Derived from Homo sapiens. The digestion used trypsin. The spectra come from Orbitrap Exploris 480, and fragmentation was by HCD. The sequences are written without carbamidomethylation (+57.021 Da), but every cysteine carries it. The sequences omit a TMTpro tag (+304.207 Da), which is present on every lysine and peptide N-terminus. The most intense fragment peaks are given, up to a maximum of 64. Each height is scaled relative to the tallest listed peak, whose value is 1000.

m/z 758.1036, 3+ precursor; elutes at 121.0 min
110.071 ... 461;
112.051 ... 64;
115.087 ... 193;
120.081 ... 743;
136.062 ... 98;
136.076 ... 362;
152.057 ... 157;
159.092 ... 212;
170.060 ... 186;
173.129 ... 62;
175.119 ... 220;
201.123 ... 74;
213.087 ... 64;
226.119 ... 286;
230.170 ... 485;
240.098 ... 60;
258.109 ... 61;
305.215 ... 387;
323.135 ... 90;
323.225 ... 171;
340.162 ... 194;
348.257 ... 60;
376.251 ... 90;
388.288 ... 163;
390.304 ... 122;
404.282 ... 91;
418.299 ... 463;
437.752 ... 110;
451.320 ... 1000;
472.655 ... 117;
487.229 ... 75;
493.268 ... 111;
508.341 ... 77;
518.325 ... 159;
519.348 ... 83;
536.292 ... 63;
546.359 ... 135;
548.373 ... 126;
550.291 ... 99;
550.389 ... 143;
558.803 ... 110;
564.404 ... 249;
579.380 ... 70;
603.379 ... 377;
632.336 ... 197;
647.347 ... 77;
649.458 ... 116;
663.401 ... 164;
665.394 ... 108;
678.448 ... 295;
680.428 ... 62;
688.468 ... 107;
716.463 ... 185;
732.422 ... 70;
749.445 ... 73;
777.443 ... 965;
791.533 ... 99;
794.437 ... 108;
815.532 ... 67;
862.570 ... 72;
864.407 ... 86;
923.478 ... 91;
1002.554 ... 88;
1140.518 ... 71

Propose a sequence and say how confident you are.
ITSGNPQNFFAINIK
ID confidence: 0.99

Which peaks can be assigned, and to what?
immonium F	120.081
tag ion	305.215
internal-NPQ	340.162
a1	390.304
b1	418.299
y1	451.320
internal-PQNF	487.229
b2	519.348
y2	564.404
b4	663.401
y3	678.448
a5	749.445
b5	777.443
y4	791.533
y5	862.570
b7	1002.554

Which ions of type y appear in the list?
y1, y2, y3, y4 and y5.

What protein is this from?
Protocadherin Fat 3 (FAT3, Q8TDW7), residues 1187 to 1201.